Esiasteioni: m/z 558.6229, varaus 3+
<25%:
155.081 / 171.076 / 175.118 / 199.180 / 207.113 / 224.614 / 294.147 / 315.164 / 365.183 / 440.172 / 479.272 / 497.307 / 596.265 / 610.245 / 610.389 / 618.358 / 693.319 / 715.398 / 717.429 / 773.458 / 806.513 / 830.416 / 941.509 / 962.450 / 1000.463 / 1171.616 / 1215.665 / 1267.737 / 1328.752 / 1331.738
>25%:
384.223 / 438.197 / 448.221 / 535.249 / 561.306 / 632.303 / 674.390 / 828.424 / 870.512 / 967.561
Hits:
- GDP[+15.9949]GPP[+15.9949]GPPPVILP[+15.9949]GMK, probability 35%
- GDP[+15.9949]GPP[+15.9949]GPPPVILPGM[+15.9949]K, probability 30%
- none of these, probability 35%
Localization is not certain.
Labelled peaks (top candidate):
- 155.081: int(GP)
- 171.076: int(P[+15.9949]G)
- 224.614: y(4)++
- 365.183: int(PP[+15.9949]GP)
- 438.197: int(P[+15.9949]GPP[+15.9949]G)
- 440.172: b(5)+
- 448.221: y(4)+
- 535.249: int(P[+15.9949]GPP[+15.9949]GP)
- 561.306: y(5)+
- 610.245: b(7)+
- 674.390: y(6)+
- 773.458: y(7)+
- 870.512: y(8)+
- 967.561: y(9)+
- 1000.463: b(11)+
- 1331.738: y(13)+

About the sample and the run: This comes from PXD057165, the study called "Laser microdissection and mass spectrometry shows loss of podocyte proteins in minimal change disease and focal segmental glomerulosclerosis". The origin of the sample is Homo sapiens. Sample conditions: material: kidney glomeruli (laser-microdissected, FFPE biopsy); clinical group: membranous nephropathy. Protease: trypsin. Recorded on Q Exactive.